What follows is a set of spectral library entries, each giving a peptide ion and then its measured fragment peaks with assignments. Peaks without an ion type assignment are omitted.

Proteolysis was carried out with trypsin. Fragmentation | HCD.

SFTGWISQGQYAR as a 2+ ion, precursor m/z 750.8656
1. [1266.620, 17] <y11>
2. [1165.573, 30] <y10>
3. [1108.551, 19] <y9>
4. [922.473, 67] <y8>
5. [905.449, 3] <y8-NH3>
6. [809.389, 100] <y7>
7. [792.364, 5] <y7-NH3>
8. [722.355, 14] <y6>
9. [692.340, 4] <b6>
10. [674.330, 3] <b6-H2O>
11. [594.299, 20] <y5>
12. [579.256, 7] <b5>
13. [561.245, 8] <b5-H2O>
14. [551.261, 10] <a5>
15. [409.220, 4] <y3>
16. [393.177, 4] <b4>
17. [375.166, 8] <b4-H2O>
18. [345.156, 13] <internal-TGW>
19. [336.156, 4] <b3>
20. [246.156, 6] <y2>
21. [244.108, 5] <internal-GW>
22. [235.108, 14] <b2>
23. [207.113, 25] <a2>
24. [175.119, 6] <y1>
25. [159.092, 12] <immonium W>
26. [136.076, 3] <immonium Y>
Est. probability: 99%

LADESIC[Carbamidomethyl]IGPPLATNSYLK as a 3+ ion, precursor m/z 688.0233
1. [1273.714, 7] <y12>
2. [1160.630, 36] <y11>
3. [1103.609, 42] <y10>
4. [1006.556, 100] <y9>
5. [959.450, 13] <b9>
6. [941.439, 7] <b9-H2O>
7. [930.959, 15] <y17-NH3(2+)>
8. [909.503, 16] <y8>
9. [796.421, 26] <y7>
10. [789.344, 15] <b7>
11. [771.334, 9] <b7-H2O>
12. [725.383, 20] <y6>
13. [629.314, 9] <b6>
14. [611.303, 9] <b6-H2O>
15. [552.308, 58] <y10(2+)>
16. [516.229, 9] <b5>
17. [503.782, 12] <y9(2+)>
18. [498.219, 8] <b5-H2O>
19. [300.155, 7] <b3>
20. [185.128, 9] <b2>
21. [157.133, 9] <a2>
Est. probability: 99%

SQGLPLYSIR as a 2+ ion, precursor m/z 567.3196
1. [918.539, 41] <y8>
2. [861.518, 4] <y7>
3. [748.435, 100] <y6>
4. [731.409, 3] <y6-NH3>
5. [651.382, 3] <y5>
6. [538.298, 4] <y4>
7. [386.203, 3] <b4>
8. [375.235, 2] <y3>
9. [374.721, 4] <y6(2+)>
10. [369.177, 2] <b4-NH3>
11. [358.208, 10] <y3-NH3>
12. [273.119, 38] <b3>
13. [256.093, 5] <b3-NH3>
14. [216.098, 22] <b2>
15. [211.144, 3] <internal-LP>
16. [201.123, 7] <internal-SI>
17. [199.071, 3] <b2-NH3>
18. [183.149, 4] <internal-LP-CO>
19. [175.119, 5] <y1>
20. [173.128, 2] <internal-SI-CO>
21. [171.113, 2] <internal-GL>
22. [143.118, 3] <internal-GL-CO>
23. [136.076, 2] <immonium Y>
Est. probability: 99%